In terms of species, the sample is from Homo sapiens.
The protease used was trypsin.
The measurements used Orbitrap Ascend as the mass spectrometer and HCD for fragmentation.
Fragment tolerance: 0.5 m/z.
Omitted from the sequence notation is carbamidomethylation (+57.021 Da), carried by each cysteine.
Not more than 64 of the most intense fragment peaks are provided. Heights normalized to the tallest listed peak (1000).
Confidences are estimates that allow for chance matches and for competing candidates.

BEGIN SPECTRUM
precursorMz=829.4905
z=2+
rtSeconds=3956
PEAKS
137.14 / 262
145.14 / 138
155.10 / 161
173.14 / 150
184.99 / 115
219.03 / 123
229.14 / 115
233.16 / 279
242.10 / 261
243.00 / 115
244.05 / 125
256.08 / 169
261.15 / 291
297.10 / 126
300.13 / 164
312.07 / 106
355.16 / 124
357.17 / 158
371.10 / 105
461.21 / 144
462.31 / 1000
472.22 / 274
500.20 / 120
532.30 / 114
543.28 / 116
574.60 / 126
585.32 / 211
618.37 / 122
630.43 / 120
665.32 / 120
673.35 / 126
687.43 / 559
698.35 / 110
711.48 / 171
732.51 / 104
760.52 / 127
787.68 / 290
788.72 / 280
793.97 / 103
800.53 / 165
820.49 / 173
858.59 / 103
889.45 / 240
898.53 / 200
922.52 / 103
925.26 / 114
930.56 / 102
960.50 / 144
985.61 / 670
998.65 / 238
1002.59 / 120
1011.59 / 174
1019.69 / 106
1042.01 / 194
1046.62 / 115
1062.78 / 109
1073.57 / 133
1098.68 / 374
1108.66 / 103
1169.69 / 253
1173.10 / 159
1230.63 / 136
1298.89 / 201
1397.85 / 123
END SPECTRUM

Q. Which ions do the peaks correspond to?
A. y1 +K[Label:13C(6)15N(2)] 155.10 | y4 +PPL 462.31 | y6 +PA 630.43 | y7 +G 687.43 | y8 +I 800.53 | y10 +GQ 985.61 | y11 +L 1098.68 | y12 +A 1169.69 | y12++ 585.32 | y13 +E 1298.89 | y14 +V 1397.85 | b2 +LF 261.15 | b6 673.35 | b8 +GQ 858.59 | y1-H2O 137.14 | b10-NH3 1011.59 | b11-NH3 1108.66 | a2 233.16 | a4 461.21 | a5 532.30 | precursor-H2O++ 820.49

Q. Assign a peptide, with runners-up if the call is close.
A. LFVEALGQIGPAPPLK[Label:13C(6)15N(2)]
Confidence: very strong, 99%

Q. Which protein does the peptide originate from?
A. Multifunctional protein CAD (CAD, P27708), residues 1435 to 1450.